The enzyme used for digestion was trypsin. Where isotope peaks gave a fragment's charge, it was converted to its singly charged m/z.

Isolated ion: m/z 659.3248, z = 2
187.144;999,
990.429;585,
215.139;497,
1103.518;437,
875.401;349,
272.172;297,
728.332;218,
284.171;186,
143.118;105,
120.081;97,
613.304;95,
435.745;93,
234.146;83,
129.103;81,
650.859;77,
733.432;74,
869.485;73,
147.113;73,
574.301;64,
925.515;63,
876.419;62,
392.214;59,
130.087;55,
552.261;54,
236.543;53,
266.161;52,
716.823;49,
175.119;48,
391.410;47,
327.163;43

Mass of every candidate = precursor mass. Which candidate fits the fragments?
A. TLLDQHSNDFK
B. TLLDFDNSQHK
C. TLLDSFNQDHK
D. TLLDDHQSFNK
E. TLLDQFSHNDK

TLLDFDNSQHK, option B.

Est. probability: 99%
Labelled peaks: 147.113 is y1; 284.171 is y2; 613.304 is y5; 728.332 is y6; 875.401 is y7; 990.429 is y8; 1103.518 is y9; 552.261 is y9²⁺; 215.139 is b2; 129.103 is y1-H2O; 130.087 is y1-NH3; 266.161 is y2-H2O; 187.144 is a2; 120.081 is Imm-F